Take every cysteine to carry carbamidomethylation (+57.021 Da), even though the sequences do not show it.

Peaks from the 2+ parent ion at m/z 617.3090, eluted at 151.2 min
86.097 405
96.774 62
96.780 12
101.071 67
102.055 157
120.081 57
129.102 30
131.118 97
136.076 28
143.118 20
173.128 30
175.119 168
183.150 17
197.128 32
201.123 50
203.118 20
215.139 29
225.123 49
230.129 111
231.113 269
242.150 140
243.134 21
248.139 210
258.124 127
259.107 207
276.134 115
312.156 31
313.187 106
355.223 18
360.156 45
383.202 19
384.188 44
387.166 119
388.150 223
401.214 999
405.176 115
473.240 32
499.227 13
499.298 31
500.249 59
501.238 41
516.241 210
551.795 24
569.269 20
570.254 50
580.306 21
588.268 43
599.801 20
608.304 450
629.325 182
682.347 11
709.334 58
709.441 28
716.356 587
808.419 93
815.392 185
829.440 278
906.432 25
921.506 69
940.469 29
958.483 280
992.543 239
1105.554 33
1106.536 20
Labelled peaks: 86.097 is imm L/I, 101.071 is a1, 102.055 is imm E, 120.081 is imm F, 173.128 is LS-CO internal, 175.119 is y1, 201.123 is LS internal, 215.139 is EL-CO internal, 225.123 is EL-H2O internal, 243.134 is EL internal, 248.139 is a2, 258.124 is b2-H2O, 259.107 is b2-NH3, 276.134 is b2, 383.202 is y3-H2O, 384.188 is y3-NH3, 387.166 is b3-H2O, 388.150 is b3-NH3, 401.214 is y3, 405.176 is b3, 500.249 is b4-H2O, 501.238 is b4-NH3, 516.241 is y4, 588.268 is b5-NH3, 608.304 is parent-H2O²⁺, 629.325 is y5, 716.356 is y6, 815.392 is b7-H2O, 829.440 is y7, 940.469 is y8-H2O, 958.483 is y8, 1105.554 is y9
Matches:
1. QFELSLDPER: 0.99
Formula: C54H84N14O19
Calculated mass: 1232.6037 Da
Intensity explained: 76%
Bonds covered: 8 of 9
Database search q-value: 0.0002
Precursor neutral mass: 1232.603 Da

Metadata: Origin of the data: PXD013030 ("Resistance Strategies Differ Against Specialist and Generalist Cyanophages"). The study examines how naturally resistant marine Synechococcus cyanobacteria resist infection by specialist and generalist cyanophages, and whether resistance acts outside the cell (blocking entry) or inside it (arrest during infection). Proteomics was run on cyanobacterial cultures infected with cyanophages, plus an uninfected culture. Recorded for this sample: organism: Synechococcus; treatment: cyanophage infection. Digested with trypsin. Spectra were recorded on Q Exactive using HCD fragmentation.